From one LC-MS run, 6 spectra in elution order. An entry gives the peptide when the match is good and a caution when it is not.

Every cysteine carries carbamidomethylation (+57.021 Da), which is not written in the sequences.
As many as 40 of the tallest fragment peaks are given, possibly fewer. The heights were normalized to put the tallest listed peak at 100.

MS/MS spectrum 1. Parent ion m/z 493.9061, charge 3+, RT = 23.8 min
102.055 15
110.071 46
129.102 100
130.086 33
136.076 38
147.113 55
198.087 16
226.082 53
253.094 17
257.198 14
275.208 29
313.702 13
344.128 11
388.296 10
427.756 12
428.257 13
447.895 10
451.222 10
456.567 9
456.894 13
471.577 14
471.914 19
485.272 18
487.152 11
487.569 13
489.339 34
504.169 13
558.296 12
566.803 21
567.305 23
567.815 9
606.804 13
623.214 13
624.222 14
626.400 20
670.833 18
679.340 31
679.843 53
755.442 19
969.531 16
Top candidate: MTN(deam)YDVEHTIKK, probable or MTNYDVEHTIKK isolated at M+1, outside chance
The extra dalton could be deamidation or an isotope peak.
Chemical formula: C64H102N16O22S | Protein: Annexin A6 (ANXA6, P08133) | Protein positions: 569-580 | Residues whose order the peaks leave open: M1-N3
Ions assigned for the leading candidate:
102.06 immonium E
110.07 immonium H
129.10 y1-H2O
130.09 y1-NH3
136.08 immonium Y
147.11 y1
257.20 y2-H2O
275.21 y2
313.70 y5++
388.30 y3
427.76 y7++
428.26 y7++ iso1
485.27 y8++
489.34 y4
558.30 y9-NH3++
566.80 y9++
567.31 y9++ iso1
626.40 y5
755.44 y6
969.53 y8

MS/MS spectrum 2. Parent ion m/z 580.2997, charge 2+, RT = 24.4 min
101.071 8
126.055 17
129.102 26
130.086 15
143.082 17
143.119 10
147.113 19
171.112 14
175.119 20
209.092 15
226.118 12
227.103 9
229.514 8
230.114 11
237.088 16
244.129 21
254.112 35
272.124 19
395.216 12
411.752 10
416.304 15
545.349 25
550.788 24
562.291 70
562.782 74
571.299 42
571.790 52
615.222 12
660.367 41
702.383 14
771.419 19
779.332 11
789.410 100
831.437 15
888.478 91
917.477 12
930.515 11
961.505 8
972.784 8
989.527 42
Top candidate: (ac)-QTVEDEKLR, secure
Chemical formula: C48H82N14O19 | Protein: Heat shock-related 70 kDa protein 2 (HSPA2, P54652) | Protein positions: 554-562 | Residues whose order the peaks leave open: D5-L8
Ions assigned:
101.07 immonium Q
143.08 a1
175.12 y1
244.13 a2
254.11 b2-H2O
272.12 b2
571.30 precursor-H2O++
571.79 precursor-NH3++
660.37 y5
789.41 y6
888.48 y7
989.53 y8

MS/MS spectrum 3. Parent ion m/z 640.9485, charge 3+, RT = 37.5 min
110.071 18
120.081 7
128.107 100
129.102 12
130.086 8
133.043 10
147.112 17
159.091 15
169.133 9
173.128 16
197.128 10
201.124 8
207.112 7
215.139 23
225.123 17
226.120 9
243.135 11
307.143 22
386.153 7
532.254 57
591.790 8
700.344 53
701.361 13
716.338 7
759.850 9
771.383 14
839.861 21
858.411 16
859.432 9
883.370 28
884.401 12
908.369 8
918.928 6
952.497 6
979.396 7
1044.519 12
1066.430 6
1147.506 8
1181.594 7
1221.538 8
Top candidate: (ac)-LSCSYSHWSAPAPQCK, secure
Chemical formula: C83H121N23O26S2 | Protein: C4b-binding protein alpha chain (C4BPA, P04003) | Protein positions: 466-481 | Residues whose order the peaks leave open: Y5-W8, P11-A12, P13-Q14
Ions assigned:
110.07 immonium H
128.11 a1
129.10 y1-H2O
130.09 y1-NH3
133.04 immonium C(cam)
147.11 y1
159.09 immonium W
215.14 a2
225.12 b2-H2O
226.12 internal PQ
243.14 b2
307.14 y2
532.25 y4
700.34 y6
716.34 y12++
759.85 y13++
771.38 y7
839.86 y14++
858.41 y8
883.37 y15++

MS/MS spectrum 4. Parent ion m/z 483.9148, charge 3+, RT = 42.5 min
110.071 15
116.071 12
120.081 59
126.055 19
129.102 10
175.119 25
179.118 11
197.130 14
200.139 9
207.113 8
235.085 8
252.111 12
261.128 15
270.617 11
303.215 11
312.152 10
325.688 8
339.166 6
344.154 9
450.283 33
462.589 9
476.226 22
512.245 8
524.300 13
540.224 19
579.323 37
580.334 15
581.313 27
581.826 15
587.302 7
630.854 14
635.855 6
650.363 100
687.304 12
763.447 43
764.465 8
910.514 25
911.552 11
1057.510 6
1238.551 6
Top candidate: (ac)-M(ox)VNHFIAEFKR, secure
Chemical formula: C66H100N18O17S | Protein: Heat shock cognate 71 kDa protein (HSPA8, P11142) | Protein positions: 237-247 | Residues whose order the peaks leave open: none
Ions assigned:
110.07 immonium H
120.08 immonium F
175.12 y1
252.11 internal NH
261.13 a2
270.62 b4++
303.22 y2
325.69 y5++
339.17 b3-CH4SO
344.15 b5++
450.28 y3
476.23 b4-CH4SO
524.30 y8++
540.22 b4
579.32 y4
581.31 y9++
630.85 y10++
650.36 y5
687.30 b5
763.45 y6
910.51 y7

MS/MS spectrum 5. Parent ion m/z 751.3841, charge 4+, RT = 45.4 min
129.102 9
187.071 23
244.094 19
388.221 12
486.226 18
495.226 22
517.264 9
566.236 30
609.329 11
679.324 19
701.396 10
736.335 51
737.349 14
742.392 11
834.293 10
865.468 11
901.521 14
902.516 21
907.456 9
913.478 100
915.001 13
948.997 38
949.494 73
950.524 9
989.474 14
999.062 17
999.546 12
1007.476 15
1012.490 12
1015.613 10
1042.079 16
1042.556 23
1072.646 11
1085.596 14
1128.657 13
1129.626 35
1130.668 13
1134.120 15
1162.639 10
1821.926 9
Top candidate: (ac)-GGHSGQLGPSSVAPSFRPEDELEHLTKK, uncertain
Ions assigned:
129.10 y1-H2O
495.23 b11-H2O++
566.24 b6
609.33 y15+++
679.32 b7
736.34 b8
913.48 y15++
949.00 y16++
949.49 y26+++
1007.48 b11

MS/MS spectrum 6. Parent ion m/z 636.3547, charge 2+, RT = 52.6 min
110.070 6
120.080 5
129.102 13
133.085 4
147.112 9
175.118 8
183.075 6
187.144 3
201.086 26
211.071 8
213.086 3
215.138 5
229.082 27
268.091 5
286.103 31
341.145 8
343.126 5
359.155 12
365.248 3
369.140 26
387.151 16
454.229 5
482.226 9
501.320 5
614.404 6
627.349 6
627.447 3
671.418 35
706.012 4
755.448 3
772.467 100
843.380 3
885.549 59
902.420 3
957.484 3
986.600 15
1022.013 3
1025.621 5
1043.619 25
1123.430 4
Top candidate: (ac)-DAGTITGLNVLR, probable
Chemical formula: C54H94N16O19 | Protein: Heat shock-related 70 kDa protein 2 (HSPA2, P54652) | Protein positions: 161-172 | Residues whose order the peaks leave open: D1-A2, L8-L11
Ions assigned:
175.12 y1
187.14 internal TI-CO
201.09 a2
211.07 b2-H2O
215.14 internal TI
229.08 b2
268.09 b3-H2O
286.10 b3
359.16 a4
369.14 b4-H2O
387.15 b4
482.23 b5-H2O
614.40 y5
627.35 precursor-H2O++
671.42 y6
772.47 y7
885.55 y8
986.60 y9
1043.62 y10

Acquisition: Species: Homo sapiens. For digestion, trypsin was used. Method used for fragmentation: HCD.